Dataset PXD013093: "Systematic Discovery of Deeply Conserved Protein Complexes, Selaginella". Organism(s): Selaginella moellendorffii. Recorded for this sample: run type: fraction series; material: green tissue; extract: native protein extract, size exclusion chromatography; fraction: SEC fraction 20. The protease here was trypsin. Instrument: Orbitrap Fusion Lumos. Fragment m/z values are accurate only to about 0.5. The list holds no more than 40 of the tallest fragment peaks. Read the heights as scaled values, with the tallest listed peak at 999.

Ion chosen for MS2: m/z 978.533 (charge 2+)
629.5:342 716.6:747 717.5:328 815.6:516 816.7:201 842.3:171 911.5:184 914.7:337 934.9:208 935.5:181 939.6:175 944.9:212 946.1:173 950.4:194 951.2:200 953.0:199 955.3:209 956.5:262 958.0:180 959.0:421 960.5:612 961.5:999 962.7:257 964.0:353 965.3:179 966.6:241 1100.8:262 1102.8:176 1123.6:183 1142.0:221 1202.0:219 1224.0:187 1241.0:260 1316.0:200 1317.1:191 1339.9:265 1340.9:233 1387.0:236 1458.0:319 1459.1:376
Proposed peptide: VQASIAANTWVVSGPVQTK, probability 99%
Elemental formula: C87H142N24O27 | Matched intensity: 40% | Cleavages seen: 9 of 18 | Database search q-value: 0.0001 | From protein: Nascent polypeptide-associated complex subunit beta (SELMODRAFT_271374, D8S7L5) | Organism: Selaginella moellendorffii | Order not fixed by the main ion series: V1-I5, G14-K19
Peak assignments:
m/z 629.5: y6
m/z 716.6: y7
m/z 815.6: y8
m/z 914.7: y9
m/z 1100.8: y10
m/z 1202.0: y11
m/z 1316.0: y12
m/z 1387.0: y13
m/z 1458.0: y14
m/z 1142.0: b11
m/z 1241.0: b12
m/z 1224.0: b12-NH3
m/z 717.5: y7 isotope
m/z 816.7: y8 isotope
m/z 1317.1: y12 isotope